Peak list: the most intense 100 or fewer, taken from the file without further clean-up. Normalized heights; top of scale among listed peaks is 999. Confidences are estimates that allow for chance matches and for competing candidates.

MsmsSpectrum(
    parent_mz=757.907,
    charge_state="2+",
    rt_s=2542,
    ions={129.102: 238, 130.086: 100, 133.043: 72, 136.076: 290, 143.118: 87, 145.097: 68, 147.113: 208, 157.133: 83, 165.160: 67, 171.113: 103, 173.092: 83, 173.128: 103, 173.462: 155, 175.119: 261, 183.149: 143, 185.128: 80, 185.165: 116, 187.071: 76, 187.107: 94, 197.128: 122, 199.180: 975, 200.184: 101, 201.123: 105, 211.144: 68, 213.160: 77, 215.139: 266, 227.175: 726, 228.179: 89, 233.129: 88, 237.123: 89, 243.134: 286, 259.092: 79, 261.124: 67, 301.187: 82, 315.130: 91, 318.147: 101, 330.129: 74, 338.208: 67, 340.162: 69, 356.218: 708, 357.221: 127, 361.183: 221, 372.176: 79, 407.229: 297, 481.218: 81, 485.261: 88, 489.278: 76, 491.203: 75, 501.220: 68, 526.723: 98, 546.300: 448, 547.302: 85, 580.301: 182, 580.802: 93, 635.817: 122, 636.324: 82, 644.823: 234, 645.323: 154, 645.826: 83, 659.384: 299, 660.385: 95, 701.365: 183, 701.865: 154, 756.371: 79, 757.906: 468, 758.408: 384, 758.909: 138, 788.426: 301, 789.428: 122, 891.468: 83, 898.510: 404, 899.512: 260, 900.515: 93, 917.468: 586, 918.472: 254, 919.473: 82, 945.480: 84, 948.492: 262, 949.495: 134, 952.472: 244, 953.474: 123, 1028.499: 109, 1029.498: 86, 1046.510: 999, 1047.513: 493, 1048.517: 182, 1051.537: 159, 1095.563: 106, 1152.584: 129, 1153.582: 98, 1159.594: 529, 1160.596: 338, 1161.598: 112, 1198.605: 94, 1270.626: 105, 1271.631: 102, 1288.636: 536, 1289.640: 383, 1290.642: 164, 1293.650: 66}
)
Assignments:
| m/z | ion |
|---|---|
| 175.119 | y(1)+ |
| 361.183 | y(3)+ |
| 489.278 | y(4)+ |
| 546.300 | y(5)+ |
| 659.384 | y(6)+ |
| 788.426 | y(7)+ |
| 917.468 | y(8)+ |
| 1046.510 | y(9)+ |
| 1159.594 | y(10)+ |
| 580.301 | y(10)++ |
| 1288.636 | y(11)+ |
| 644.823 | y(11)++ |
| 701.365 | y(12)++ |
| 227.175 | b(2)+ |
| 356.218 | b(3)+ |
| 1028.499 | y(9)-H2O+ |
| 1270.626 | y(11)-H2O+ |
| 635.817 | y(11)-H2O++ |
| 338.208 | b(3)-H2O+ |
| 199.180 | a(2)+ |
| 757.906 | parent++ |
| 187.071 | internal-GE |
| 215.139 | internal-LE-CO |
| 243.134 | internal-LE |
| 259.092 | internal-EE |
| 372.176 | internal-EIE |
| 485.261 | internal-LEIE |
| 501.220 | internal-EIEE |
| 200.184 | a(2)+ isotope |
| 228.179 | b(2)+ isotope |
| 357.221 | b(3)+ isotope |
| 547.302 | y(5)+ isotope |
| 580.802 | y(10)++ isotope |
| 636.324 | y(11)-H2O++ isotope |
| 645.323 | y(11)++ isotope |
| 645.826 | y(11)++ 2nd isotope |
| 660.385 | y(6)+ isotope |
| 701.865 | y(12)++ isotope |
| 758.408 | parent++ isotope |
| 758.909 | parent++ 2nd isotope |
| 789.428 | y(7)+ isotope |
| 918.472 | y(8)+ isotope |
| 919.473 | y(8)+ 2nd isotope |
| 1029.498 | y(9)-H2O+ isotope |
| 1047.513 | y(9)+ isotope |
| 1048.517 | y(9)+ 2nd isotope |
| 1160.596 | y(10)+ isotope |
| 1161.598 | y(10)+ 2nd isotope |
| 1271.631 | y(11)-H2O+ isotope |
| 1289.640 | y(11)+ isotope |
| 1290.642 | y(11)+ 2nd isotope |
Peptide call: LLEIEEELGKGER (prob. 99%)
Formula: C65H111N17O24
Theoretical neutral mass: 1513.7988 Da
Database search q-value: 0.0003
Observed mass: 1513.799 Da
Residues whose order the peaks leave open: G11-E12
Likely co-fragmented peptide: VAM(+15.99)FVGTSAGEGFVK/2 at m/z 758.38, with y(1)+ 147.113, b(2)+ 171.113, b(3)+ 318.147, y(10)+ 952.472, y(11)+ 1051.537, y(12)+ 1198.605

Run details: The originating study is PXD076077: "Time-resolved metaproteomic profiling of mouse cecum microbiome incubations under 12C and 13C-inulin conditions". Proteolytic enzyme: trypsin. Data were collected with HCD fragmentation on Orbitrap Fusion.